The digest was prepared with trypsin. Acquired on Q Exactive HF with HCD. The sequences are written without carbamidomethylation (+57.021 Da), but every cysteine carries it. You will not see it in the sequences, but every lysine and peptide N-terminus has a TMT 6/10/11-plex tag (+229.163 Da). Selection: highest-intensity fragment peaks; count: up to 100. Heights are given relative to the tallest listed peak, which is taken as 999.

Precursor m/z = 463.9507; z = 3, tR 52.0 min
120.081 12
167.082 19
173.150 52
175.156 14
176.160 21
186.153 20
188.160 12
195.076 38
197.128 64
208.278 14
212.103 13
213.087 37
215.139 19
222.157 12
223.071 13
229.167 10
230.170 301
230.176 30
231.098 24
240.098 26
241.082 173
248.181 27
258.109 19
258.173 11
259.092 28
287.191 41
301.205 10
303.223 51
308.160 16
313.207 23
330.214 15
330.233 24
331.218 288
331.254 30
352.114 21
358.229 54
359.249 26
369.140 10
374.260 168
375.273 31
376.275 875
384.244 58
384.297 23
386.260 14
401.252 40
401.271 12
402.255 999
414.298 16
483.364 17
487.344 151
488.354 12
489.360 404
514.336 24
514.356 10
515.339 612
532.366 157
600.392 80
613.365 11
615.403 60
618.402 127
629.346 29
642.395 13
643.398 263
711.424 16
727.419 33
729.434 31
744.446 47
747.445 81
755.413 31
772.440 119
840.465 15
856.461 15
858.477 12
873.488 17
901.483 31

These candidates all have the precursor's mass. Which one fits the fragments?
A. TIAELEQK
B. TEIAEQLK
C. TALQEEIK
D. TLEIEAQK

It's C: TALQEEIK.

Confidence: near certain
Matched peaks:
tag ion: 230.170
internal EE-CO: 231.098
internal QE-H2O: 240.098
internal EE-H2O: 241.082
internal QE: 258.109
internal EE: 259.092
a(1): 303.223
b(1): 331.218
y(1)-NH3: 359.249
a(2): 374.260
y(1): 376.275
b(2)-H2O: 384.244
b(2): 402.255
a(3): 487.344
y(2): 489.360
b(3): 515.339
y(3)-H2O: 600.392
a(4): 615.403
y(3): 618.402
b(4): 643.398
y(4)-H2O: 729.434
a(5): 744.446
y(4): 747.445
b(5)-NH3: 755.413
b(5): 772.440
y(5)-NH3: 858.477
a(6): 873.488
b(6): 901.483